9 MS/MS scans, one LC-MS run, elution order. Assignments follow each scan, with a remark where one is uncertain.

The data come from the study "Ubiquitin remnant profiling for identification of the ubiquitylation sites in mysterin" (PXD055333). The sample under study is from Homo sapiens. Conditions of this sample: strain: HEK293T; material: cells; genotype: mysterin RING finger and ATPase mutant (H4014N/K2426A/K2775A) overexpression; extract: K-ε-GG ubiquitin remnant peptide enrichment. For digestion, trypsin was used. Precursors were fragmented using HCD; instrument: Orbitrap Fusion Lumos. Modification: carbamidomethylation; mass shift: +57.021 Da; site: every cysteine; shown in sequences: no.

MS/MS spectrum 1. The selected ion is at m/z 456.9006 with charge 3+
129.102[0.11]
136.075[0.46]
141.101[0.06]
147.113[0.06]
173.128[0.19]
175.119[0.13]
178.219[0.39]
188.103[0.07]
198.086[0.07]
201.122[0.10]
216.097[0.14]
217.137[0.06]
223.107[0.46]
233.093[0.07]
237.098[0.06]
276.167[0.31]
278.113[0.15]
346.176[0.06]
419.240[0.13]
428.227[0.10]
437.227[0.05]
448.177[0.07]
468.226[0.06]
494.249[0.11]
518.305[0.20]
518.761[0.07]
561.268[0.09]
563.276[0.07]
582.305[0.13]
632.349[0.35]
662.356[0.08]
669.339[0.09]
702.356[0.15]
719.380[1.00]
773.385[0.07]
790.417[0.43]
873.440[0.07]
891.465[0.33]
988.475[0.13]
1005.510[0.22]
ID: LSYNTASNK[+114.0429]TR
Certainty: 0.99
Mods: a diglycine remnant of ubiquitin on K9
Precursor mass error: +0.5 ppm
Protein: Large ribosomal subunit protein eL34 (RPL34, P49207)
Organism: Homo sapiens
Measured neutral mass: 1367.680 Da
Residues whose order the peaks leave open: L1-S2
Annotated peaks: imm(Y) (136.075), a2 (173.128), y1 (175.119), int. NT-CO (188.103), int. NT-H2O (198.086), b2 (201.122), int. NT (216.097), y2 (276.167), int. YN (278.113), b3-H2O (346.176), y7-H2O++ (437.227), y8-H2O++ (494.249), y3 (518.305), b5-H2O (561.268), y4 (632.349), y5-NH3 (702.356), y5 (719.380), y6-NH3 (773.385), y6 (790.417), y7 (891.465), y8-NH3 (988.475), y8 (1005.510)

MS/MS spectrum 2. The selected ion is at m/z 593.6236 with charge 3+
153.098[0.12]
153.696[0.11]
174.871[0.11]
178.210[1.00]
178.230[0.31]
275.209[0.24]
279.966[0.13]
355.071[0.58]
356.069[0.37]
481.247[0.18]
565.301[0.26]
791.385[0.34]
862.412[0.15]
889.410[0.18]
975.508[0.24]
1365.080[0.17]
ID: DK[+114.0429]YEPAAVSEQGDKK
Certainty: 0.90
Mods: a diglycine remnant of ubiquitin on K2
Precursor mass error: +0.4 ppm
Protein: Sodium/potassium-transporting ATPase subunit alpha-1 (ATP1A1, P05023)
Organism: Homo sapiens
Measured neutral mass: 1777.849 Da
Residues whose order the peaks leave open: D1-E4, P5-A6, S9-D13
Annotated peaks: y2 (275.209), y9++ (481.247), y11++ (565.301), y7 (791.385), b7 (889.410)

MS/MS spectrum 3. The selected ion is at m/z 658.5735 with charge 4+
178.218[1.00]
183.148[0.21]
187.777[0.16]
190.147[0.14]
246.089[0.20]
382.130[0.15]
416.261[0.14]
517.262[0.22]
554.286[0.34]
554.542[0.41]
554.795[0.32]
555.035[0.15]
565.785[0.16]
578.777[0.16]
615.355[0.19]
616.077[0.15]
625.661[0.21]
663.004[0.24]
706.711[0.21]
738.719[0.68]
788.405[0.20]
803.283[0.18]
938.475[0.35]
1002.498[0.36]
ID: GDMNPLEGK[+114.0429]QDSHVGTVHAQLQR
Certainty: 0.90
Mods: a diglycine remnant of ubiquitin on K9
Precursor mass error: +1.1 ppm
Protein: Zinc finger protein 40 (HIVEP1, P15822)
Organism: Homo sapiens
Measured neutral mass: 2630.265 Da
Residues whose order the peaks leave open: G1-N4, P5-L6, G8-K9, Q10-H18, A19-Q20, L21-R23
Annotated peaks: y3 (416.261), y5 (615.355), y16+++ (625.661), y19+++ (738.719), y14++ (788.405), y17++ (1002.498)

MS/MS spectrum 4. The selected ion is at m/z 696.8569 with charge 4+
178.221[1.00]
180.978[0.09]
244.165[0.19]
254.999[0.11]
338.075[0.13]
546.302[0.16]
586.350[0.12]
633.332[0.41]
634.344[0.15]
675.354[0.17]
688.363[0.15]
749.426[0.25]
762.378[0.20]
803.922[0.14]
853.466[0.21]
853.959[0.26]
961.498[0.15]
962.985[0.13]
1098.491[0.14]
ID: KSPHLEK[+114.0429]FHQFLVSETESGNISR
Certainty: 0.50
Other candidates: K[+114.0429]SPHLEKFHQFLVSETESGNISR, 0.40
Protein: RNA cytosine C(5)-methyltransferase NSUN2 (NSUN2, Q08J23)
Organism: Homo sapiens
Measured neutral mass: 2783.398 Da
Annotated peaks for the leading candidate: y5 (546.302), y6 (633.332), b6-NH3 (675.354), y7 (762.378), b12++ (803.922), b13++ (853.466), b15++ (961.498)

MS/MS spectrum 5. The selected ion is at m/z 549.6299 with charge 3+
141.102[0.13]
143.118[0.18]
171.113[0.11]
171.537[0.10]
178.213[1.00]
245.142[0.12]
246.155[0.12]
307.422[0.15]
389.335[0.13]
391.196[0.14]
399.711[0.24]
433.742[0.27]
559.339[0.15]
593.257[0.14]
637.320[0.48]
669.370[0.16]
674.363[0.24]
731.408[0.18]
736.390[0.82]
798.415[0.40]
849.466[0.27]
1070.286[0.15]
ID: KK[+114.0429]SPNELVDDLFK
Certainty: 0.45
Other candidates: K[+114.0429]KSPNELVDDLFK, 0.45
Protein: NSFL1 cofactor p47 (NSFL1C, Q9UNZ2)
Organism: Homo sapiens
Measured neutral mass: 1645.868 Da
Annotated peaks for the leading candidate: b6-NH3++ (391.196), b6++ (399.711), y5 (637.320), b5 (669.370), y6 (736.390), b6 (798.415), y7 (849.466)

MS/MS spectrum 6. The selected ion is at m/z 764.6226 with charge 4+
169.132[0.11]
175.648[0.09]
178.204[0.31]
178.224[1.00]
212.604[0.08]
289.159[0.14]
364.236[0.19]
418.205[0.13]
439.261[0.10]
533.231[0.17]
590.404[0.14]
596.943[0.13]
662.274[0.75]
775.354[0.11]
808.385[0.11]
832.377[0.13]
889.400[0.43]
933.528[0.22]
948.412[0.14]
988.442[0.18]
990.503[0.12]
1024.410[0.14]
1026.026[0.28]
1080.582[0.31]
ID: LLHLLLDDM[+15.9949]PVK[+114.0429]PYSDGEGGIEDENR
Certainty: 0.90
Mods: oxidation on M9 and a diglycine remnant of ubiquitin on K12
Precursor mass error: +0.3 ppm
Protein: Nuclear pore complex protein Nup205 (NUP205, Q92621)
Organism: Homo sapiens
Measured neutral mass: 3054.461 Da
Residues whose order the peaks leave open: L1-H3, L6-D8, P10-E18, N25-R26
Annotated peaks: y2 (289.159), b3 (364.236), y3 (418.205), y4 (533.231), b5 (590.404), y5 (662.274), y6 (775.354), y7 (832.377), y8 (889.400), b8 (933.528), y17++ (988.442), b9 (1080.582)

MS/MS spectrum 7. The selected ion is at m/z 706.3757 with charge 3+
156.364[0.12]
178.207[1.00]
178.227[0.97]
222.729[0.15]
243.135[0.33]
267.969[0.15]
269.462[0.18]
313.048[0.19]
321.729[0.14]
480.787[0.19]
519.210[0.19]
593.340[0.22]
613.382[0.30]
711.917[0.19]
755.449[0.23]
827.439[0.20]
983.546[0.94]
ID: LELFLPEEYPMAAPK[+114.0429]VR
Certainty: 0.90
Mods: a diglycine remnant of ubiquitin on K15
Precursor mass error: +1.2 ppm
Protein: Ubiquitin-conjugating enzyme E2 N (UBE2N, P61088)
Organism: Homo sapiens
Measured neutral mass: 2116.105 Da
Residues whose order the peaks leave open: L1-E2, L3-Y9, P10-M11, P14-R17
Annotated peaks: b2 (243.135), int. PEEY (519.210), y4 (613.382), y6 (755.449), y8 (983.546)

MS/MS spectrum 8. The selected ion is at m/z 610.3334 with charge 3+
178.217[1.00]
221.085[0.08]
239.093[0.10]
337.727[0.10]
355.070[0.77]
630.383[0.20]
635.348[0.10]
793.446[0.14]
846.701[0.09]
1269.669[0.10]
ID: IGELFSK[+114.0429]FYGELALK
Certainty: 0.60
Measured neutral mass: 1827.978 Da
Annotated peaks: y6 (630.383), y10++ (635.348), y7 (793.446), y10 (1269.669)

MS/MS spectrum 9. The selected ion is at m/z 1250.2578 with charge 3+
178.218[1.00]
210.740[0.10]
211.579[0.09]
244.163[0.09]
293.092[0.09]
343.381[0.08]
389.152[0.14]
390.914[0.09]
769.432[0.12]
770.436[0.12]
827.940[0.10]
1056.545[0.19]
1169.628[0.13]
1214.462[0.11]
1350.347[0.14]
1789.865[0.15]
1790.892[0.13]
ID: ICDVGVSLPLDENMTVTDPEACYIGTEPWK[+114.0429]PK
Certainty: 0.60
Measured neutral mass: 3747.752 Da
Annotated peaks: y2 (244.163), b3 (389.152), y5 (769.432), y8 (1056.545), y9 (1169.628), y14 (1789.865)